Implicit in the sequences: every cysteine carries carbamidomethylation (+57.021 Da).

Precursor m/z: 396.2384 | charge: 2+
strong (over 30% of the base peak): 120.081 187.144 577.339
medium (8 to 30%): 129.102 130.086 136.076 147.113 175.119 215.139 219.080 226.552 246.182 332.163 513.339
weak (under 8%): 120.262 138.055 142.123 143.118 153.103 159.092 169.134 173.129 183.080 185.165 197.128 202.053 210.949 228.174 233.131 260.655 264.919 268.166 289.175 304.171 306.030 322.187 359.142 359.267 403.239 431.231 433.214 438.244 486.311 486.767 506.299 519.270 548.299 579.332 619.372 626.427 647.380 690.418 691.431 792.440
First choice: TLAM[Oxidation]IVK (firm, 99%)
Molecular formula: C35H66N8O10S
Precursor error: -0.0 ppm
Explained intensity: 63%
Cleavages seen: 6 of 6
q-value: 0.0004
From protein: Methionine--tRNA ligase (metG, A0ABX5QQR1)
Residues: 362-368
Protein's organism: Fervidobacterium changbaicum
Neutral mass: 790.462 Da
Order not shown by the fragments: none
Interpreted peaks: 147.11 y1, 246.18 y2, 359.27 y3, 506.30 y4, 577.34 y5, 289.18 y5(2+), 690.42 y6, 215.14 b2, 433.21 b4, 129.10 y1-18, 130.09 y1-17, 513.34 y5-64, 626.43 y6-64, 197.13 b2-18, 268.17 b3-18, 187.14 a2, 219.08 AM[Oxidation] internal, 332.16 LAM[Oxidation] internal, 431.23 AM[Oxidation]IV internal

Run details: Species of origin: Fervidobacterium changbaicum. Sample conditions: strain: CBS-1; genome: CP026721. Digest: trypsin. What were the spectra measured on? Orbitrap Exploris 480.